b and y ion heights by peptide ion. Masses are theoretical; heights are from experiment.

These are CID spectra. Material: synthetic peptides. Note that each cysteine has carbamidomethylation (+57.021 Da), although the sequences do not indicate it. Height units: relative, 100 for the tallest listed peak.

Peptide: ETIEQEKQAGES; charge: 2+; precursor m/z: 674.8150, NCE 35
#1 Mz: 292.114; I: 4; ion: y3
#2 Mz: 344.182; I: 2; ion: b3
#3 Mz: 363.151; I: 3; ion: y4
#4 Mz: 473.224; I: 5; ion: b4
#5 Mz: 491.210; I: 4; ion: y5
#6 Mz: 503.228; I: 2; ion: y9++
#7 Mz: 529.262; I: 4; ion: b9++
#8 Mz: 557.772; I: 6; ion: b10++
#9 Mz: 559.770; I: 5; ion: y10++
#10 Mz: 601.283; I: 8; ion: b5
#11 Mz: 610.294; I: 3; ion: y11++
#12 Mz: 619.305; I: 17; ion: y6
#13 Mz: 622.294; I: 100; ion: b11++
#14 Mz: 730.325; I: 10; ion: b6
#15 Mz: 748.347; I: 9; ion: y7
#16 Mz: 858.420; I: 7; ion: b7
#17 Mz: 876.406; I: 15; ion: y8
#18 Mz: 986.479; I: 10; ion: b8
#19 Mz: 1005.448; I: 10; ion: y9
#20 Mz: 1057.516; I: 22; ion: b9
#21 Mz: 1114.537; I: 7; ion: b10
#22 Mz: 1118.532; I: 2; ion: y10

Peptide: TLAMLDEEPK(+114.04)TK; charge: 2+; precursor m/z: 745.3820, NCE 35
#1 Mz: 215.139; I: 3; ion: b2
#2 Mz: 248.160; I: 3; ion: y2
#3 Mz: 286.176; I: 21; ion: b3
#4 Mz: 417.217; I: 11; ion: b4
#5 Mz: 490.298; I: 3; ion: y3
#6 Mz: 530.301; I: 13; ion: b5
#7 Mz: 537.277; I: 10; ion: y8++
#8 Mz: 587.351; I: 100; ion: y4
#9 Mz: 602.798; I: 19; ion: y9++
#10 Mz: 638.316; I: 64; ion: y10++
#11 Mz: 645.328; I: 14; ion: b6
#12 Mz: 672.329; I: 1; ion: b11++
#13 Mz: 694.858; I: 6; ion: y11++
#14 Mz: 716.394; I: 39; ion: y5
#15 Mz: 774.370; I: 7; ion: b7
#16 Mz: 845.436; I: 29; ion: y6
#17 Mz: 903.413; I: 25; ion: b8
#18 Mz: 960.463; I: 90; ion: y7
#19 Mz: 1000.466; I: 1; ion: b9
#20 Mz: 1073.547; I: 50; ion: y8
#21 Mz: 1204.588; I: 17; ion: y9
#22 Mz: 1242.604; I: 7; ion: b10
#23 Mz: 1275.625; I: 11; ion: y10
#24 Mz: 1343.651; I: 6; ion: b11

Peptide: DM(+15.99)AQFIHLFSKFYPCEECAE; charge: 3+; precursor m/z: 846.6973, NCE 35
#1 Mz: 379.128; I: 2; ion: y3
#2 Mz: 508.171; I: 2; ion: y4
#3 Mz: 637.213; I: 1; ion: y5
#4 Mz: 667.832; I: 2; ion: b11++
#5 Mz: 722.318; I: 2; ion: b6
#6 Mz: 741.366; I: 7; ion: b12++
#7 Mz: 783.816; I: 1; ion: y12++
#8 Mz: 797.244; I: 9; ion: y6
#9 Mz: 822.898; I: 100; ion: b13++
#10 Mz: 871.424; I: 3; ion: b14++
#11 Mz: 894.297; I: 47; ion: y7
#12 Mz: 908.887; I: 1; ion: y14++
#13 Mz: 951.439; I: 6; ion: b15++
#14 Mz: 965.429; I: 1; ion: y15++
#15 Mz: 972.461; I: 2; ion: b8
#16 Mz: 1015.961; I: 14; ion: b16++
#17 Mz: 1057.360; I: 5; ion: y8
#18 Mz: 1080.482; I: 18; ion: b17++
#19 Mz: 1119.529; I: 4; ion: b9
#20 Mz: 1138.511; I: 5; ion: y18++
#21 Mz: 1160.497; I: 18; ion: b18++
#22 Mz: 1196.016; I: 26; ion: b19++
#23 Mz: 1204.429; I: 2; ion: y9
#24 Mz: 1206.561; I: 3; ion: b10

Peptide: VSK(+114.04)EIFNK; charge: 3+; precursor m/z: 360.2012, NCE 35
#1 Mz: 131.081; I: 1; ion: y2++
#2 Mz: 336.190; I: 14; ion: b5++
#3 Mz: 408.224; I: 97; ion: y3
#4 Mz: 409.724; I: 27; ion: b6++
#5 Mz: 429.246; I: 8; ion: b3
#6 Mz: 446.748; I: 67; ion: y6++
#7 Mz: 466.745; I: 1; ion: b7++
#8 Mz: 490.264; I: 100; ion: y7++
#9 Mz: 521.308; I: 25; ion: y4
#10 Mz: 558.288; I: 14; ion: b4
#11 Mz: 650.351; I: 9; ion: y5
#12 Mz: 671.372; I: 3; ion: b5

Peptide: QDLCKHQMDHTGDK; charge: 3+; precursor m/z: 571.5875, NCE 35
#1 Mz: 244.093; I: 12; ion: b2
#2 Mz: 319.161; I: 6; ion: y3
#3 Mz: 357.177; I: 12; ion: b3
#4 Mz: 391.684; I: 18; ion: b6++
#5 Mz: 420.209; I: 18; ion: y4
#6 Mz: 455.714; I: 12; ion: b7++
#7 Mz: 466.201; I: 29; ion: y8++
#8 Mz: 517.208; I: 29; ion: b4
#9 Mz: 521.234; I: 12; ion: b8++
#10 Mz: 534.730; I: 65; ion: y9++
#11 Mz: 557.268; I: 100; ion: y5
#12 Mz: 598.777; I: 24; ion: y10++
#13 Mz: 645.302; I: 6; ion: b5
#14 Mz: 647.277; I: 12; ion: b10++
#15 Mz: 672.295; I: 29; ion: y6
#16 Mz: 678.793; I: 53; ion: y11++
#17 Mz: 697.801; I: 12; ion: b11++
#18 Mz: 726.311; I: 6; ion: b12++
#19 Mz: 735.335; I: 71; ion: y12++
#20 Mz: 782.361; I: 12; ion: b6
#21 Mz: 783.825; I: 88; ion: b13++
#22 Mz: 792.848; I: 41; ion: y13++
#23 Mz: 803.335; I: 29; ion: y7
#24 Mz: 931.394; I: 12; ion: y8

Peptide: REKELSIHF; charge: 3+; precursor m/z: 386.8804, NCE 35
#1 Mz: 166.086; I: 55; ion: y1
#2 Mz: 252.134; I: 2; ion: y4++
#3 Mz: 272.148; I: 12; ion: b4++
#4 Mz: 286.151; I: 10; ion: b2
#5 Mz: 303.145; I: 17; ion: y2
#6 Mz: 308.676; I: 14; ion: y5++
#7 Mz: 328.690; I: 14; ion: b5++
#8 Mz: 372.206; I: 5; ion: b6++
#9 Mz: 414.246; I: 21; ion: b3
#10 Mz: 416.229; I: 5; ion: y3
#11 Mz: 428.748; I: 7; ion: b7++
#12 Mz: 497.277; I: 100; ion: b8++
#13 Mz: 503.261; I: 21; ion: y4
#14 Mz: 543.289; I: 5; ion: b4
#15 Mz: 616.345; I: 10; ion: y5

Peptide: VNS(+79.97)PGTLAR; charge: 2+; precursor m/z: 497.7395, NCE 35
#1 Mz: 175.119; I: 2; ion: y1
#2 Mz: 214.119; I: 9; ion: b2
#3 Mz: 246.156; I: 3; ion: y2
#4 Mz: 307.685; I: 1; ion: y6++
#5 Mz: 359.240; I: 5; ion: y3
#6 Mz: 381.117; I: 11; ion: b3
#7 Mz: 448.205; I: 100; ion: y8++
#8 Mz: 460.288; I: 3; ion: y4
#9 Mz: 517.309; I: 1; ion: y5
#10 Mz: 614.362; I: 25; ion: y6
#11 Mz: 781.360; I: 9; ion: y7
#12 Mz: 895.403; I: 1; ion: y8

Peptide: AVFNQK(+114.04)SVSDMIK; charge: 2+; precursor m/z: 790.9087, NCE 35
#1 Mz: 260.197; I: 3; ion: y2
#2 Mz: 318.181; I: 3; ion: b3
#3 Mz: 390.202; I: 4; ion: y7++
#4 Mz: 391.237; I: 13; ion: y3
#5 Mz: 432.224; I: 3; ion: b4
#6 Mz: 506.264; I: 16; ion: y4
#7 Mz: 538.280; I: 1; ion: b9++
#8 Mz: 560.283; I: 9; ion: b5
#9 Mz: 575.300; I: 9; ion: y9++
#10 Mz: 593.296; I: 48; ion: y5
#11 Mz: 595.794; I: 1; ion: b10++
#12 Mz: 632.322; I: 49; ion: y10++
#13 Mz: 661.314; I: 3; ion: b11++
#14 Mz: 692.365; I: 16; ion: y6
#15 Mz: 705.856; I: 100; ion: y11++
#16 Mz: 717.856; I: 3; ion: b12++
#17 Mz: 755.390; I: 6; ion: y12++
#18 Mz: 779.397; I: 56; ion: y7
#19 Mz: 802.421; I: 8; ion: b6
#20 Mz: 889.453; I: 5; ion: b7
#21 Mz: 988.521; I: 14; ion: b8
#22 Mz: 1021.535; I: 38; ion: y8
#23 Mz: 1075.553; I: 7; ion: b9
#24 Mz: 1149.593; I: 12; ion: y9
#25 Mz: 1190.580; I: 8; ion: b10
#26 Mz: 1263.636; I: 13; ion: y10
#27 Mz: 1321.620; I: 6; ion: b11
#28 Mz: 1410.705; I: 5; ion: y11
#29 Mz: 1434.705; I: 14; ion: b12

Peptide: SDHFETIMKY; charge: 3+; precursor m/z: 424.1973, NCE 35
#1 Mz: 182.081; I: 7; ion: y1
#2 Mz: 221.112; I: 3; ion: y3++
#3 Mz: 277.654; I: 22; ion: y4++
#4 Mz: 308.622; I: 14; ion: b5++
#5 Mz: 310.176; I: 6; ion: y2
#6 Mz: 328.178; I: 16; ion: y5++
#7 Mz: 340.125; I: 2; ion: b3
#8 Mz: 359.146; I: 25; ion: b6++
#9 Mz: 392.699; I: 23; ion: y6++
#10 Mz: 415.688; I: 35; ion: b7++
#11 Mz: 441.217; I: 100; ion: y3
#12 Mz: 481.208; I: 1; ion: b8++
#13 Mz: 487.194; I: 1; ion: b4
#14 Mz: 534.763; I: 2; ion: y8++
#15 Mz: 545.255; I: 10; ion: b9++
#16 Mz: 554.301; I: 80; ion: y4
#17 Mz: 592.276; I: 2; ion: y9++
#18 Mz: 616.236; I: 13; ion: b5
#19 Mz: 655.348; I: 10; ion: y5
#20 Mz: 717.284; I: 20; ion: b6
#21 Mz: 830.368; I: 2; ion: b7
#22 Mz: 961.408; I: 2; ion: b8

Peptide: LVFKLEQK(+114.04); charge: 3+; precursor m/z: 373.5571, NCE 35
#1 Mz: 213.160; I: 24; ion: b2
#2 Mz: 244.665; I: 2; ion: b4++
#3 Mz: 259.632; I: 4; ion: y3++
#4 Mz: 261.156; I: 15; ion: y1
#5 Mz: 301.207; I: 1; ion: b5++
#6 Mz: 316.174; I: 3; ion: y4++
#7 Mz: 360.228; I: 3; ion: b3
#8 Mz: 365.729; I: 6; ion: b6++
#9 Mz: 380.222; I: 2; ion: y5++
#10 Mz: 389.214; I: 3; ion: y2
#11 Mz: 429.758; I: 4; ion: b7++
#12 Mz: 453.756; I: 100; ion: y6++
#13 Mz: 488.323; I: 1; ion: b4
#14 Mz: 503.290; I: 30; ion: y7++
#15 Mz: 518.257; I: 4; ion: y3
#16 Mz: 601.407; I: 1; ion: b5
#17 Mz: 631.341; I: 3; ion: y4